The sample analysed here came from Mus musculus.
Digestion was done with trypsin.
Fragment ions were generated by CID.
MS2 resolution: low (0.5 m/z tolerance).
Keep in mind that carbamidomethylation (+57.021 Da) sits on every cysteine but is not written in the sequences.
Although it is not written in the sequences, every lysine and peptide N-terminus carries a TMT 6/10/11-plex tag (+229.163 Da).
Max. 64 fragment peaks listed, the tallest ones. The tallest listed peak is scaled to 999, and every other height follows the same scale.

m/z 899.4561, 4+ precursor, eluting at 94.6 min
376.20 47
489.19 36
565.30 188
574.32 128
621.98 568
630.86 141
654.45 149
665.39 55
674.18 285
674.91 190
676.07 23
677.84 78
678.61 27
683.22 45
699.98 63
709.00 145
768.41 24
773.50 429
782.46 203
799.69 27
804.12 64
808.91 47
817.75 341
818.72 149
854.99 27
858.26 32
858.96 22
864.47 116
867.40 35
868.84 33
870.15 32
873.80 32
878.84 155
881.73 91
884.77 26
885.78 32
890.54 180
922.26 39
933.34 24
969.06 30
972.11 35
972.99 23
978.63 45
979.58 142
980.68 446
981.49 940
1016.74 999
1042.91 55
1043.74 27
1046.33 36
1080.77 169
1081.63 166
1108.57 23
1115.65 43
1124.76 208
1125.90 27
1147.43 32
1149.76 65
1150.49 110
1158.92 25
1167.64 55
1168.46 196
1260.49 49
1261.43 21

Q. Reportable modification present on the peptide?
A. Modifications to report: none.

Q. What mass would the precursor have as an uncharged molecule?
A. 3593.795 Da, calculated as (m/z − 1.00728) × 4.

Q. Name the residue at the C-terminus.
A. Lysine, i.e. K.

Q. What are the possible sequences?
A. FEVAQELTLSSEAPQEADSFMGVESGHIK
Match confidence: almost certain

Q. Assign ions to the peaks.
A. 1016.74 [y17^2], 621.98 [y15^3], 980.68 [y16^2 or y7-H2O], 1124.76 [y19^2], 782.46 [b12^2], 1168.46 [y20^2 or y9-H2O], 654.45 [y16^3], 630.86 [b9^2], 574.32 [b8^2], 376.20 [y1], 768.41 [y12^2], 933.34 [b6]

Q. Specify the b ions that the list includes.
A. b6, b8, b9 and b12.